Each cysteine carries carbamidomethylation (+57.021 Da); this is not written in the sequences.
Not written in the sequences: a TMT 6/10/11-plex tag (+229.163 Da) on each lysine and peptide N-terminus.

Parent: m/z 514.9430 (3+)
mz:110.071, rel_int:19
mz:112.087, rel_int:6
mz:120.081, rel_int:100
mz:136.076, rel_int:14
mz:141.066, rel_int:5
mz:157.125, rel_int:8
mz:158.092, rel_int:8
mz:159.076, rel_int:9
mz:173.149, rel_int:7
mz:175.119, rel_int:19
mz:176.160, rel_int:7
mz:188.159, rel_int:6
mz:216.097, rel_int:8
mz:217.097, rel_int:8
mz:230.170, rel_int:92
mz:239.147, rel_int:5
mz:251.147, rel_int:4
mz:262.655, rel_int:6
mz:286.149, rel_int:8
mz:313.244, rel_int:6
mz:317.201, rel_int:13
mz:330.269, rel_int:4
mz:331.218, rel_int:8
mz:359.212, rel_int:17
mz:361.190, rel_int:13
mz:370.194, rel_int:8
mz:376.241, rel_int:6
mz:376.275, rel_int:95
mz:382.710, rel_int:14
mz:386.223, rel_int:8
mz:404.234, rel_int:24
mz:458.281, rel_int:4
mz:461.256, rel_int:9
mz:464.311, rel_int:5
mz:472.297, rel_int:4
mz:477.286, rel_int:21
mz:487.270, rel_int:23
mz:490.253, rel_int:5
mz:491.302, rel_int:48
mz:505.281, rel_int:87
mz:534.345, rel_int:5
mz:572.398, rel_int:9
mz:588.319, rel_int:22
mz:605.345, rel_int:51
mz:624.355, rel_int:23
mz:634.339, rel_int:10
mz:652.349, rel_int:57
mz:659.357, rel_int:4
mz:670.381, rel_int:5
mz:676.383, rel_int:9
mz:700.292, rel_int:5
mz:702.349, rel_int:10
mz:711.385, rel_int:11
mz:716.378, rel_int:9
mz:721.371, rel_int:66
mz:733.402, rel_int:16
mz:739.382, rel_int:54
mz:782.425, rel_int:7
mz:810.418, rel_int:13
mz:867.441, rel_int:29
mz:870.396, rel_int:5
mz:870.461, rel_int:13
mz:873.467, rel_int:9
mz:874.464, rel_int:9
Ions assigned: y1 (376.28), y2 (491.30), y3 (605.35), y4 (676.38), y5 (733.40), b1 (317.20), b2 (404.23), b3 (505.28), b4 (652.35), b5 (739.38), b6 (810.42), b7 (867.44), y3-NH3 (588.32), y4-NH3 (659.36), y5-NH3 (716.38), y7-H2O (873.47), b2-H2O (386.22), b3-H2O (487.27), b4-H2O (634.34), b5-H2O (721.37), a2 (376.24), a3 (477.29), a4 (624.36), a5 (711.39), a6 (782.43), int SA-H2O (141.07), int SA (159.08), int SAG (216.10), imm(F) (120.08), cleaved tag (230.17), y7-H2O isotope (874.46)
Peptide call: SSTFSAGANDK
Estimated confidence: confident
Formula: C60[13C]8H109N15[15N]2O23; Monoisotopic mass: 1541.8091 Da; Explained intensity: 77%; Cleavages seen: 10 of 10; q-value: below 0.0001; Measured neutral mass: 1541.807 Da; Order not fixed by the main ion series: none

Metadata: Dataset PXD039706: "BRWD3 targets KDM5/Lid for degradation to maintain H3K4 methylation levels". Taxon: Drosophila melanogaster. 18-24 h embryos lysed in NP40 buffer; anti-HA magnetic bead IP; methanol/chloroform precipitation, trypsin digestion, TMT10plex labelling, pooled; MudPIT (C18/SCX) nanoLC-MS/MS with data-dependent HCD on Orbitrap. Sample conditions: material: embryos; time: 18-24 h after egg laying; extract: anti-HA immunoprecipitation; mixed conditions: BRWD3-HA IP and Oregon-R control IP, 3 replicates each. Enzyme used for proteolysis: trypsin. For these measurements the instrument was Orbitrap Fusion and fragmentation was done by HCD.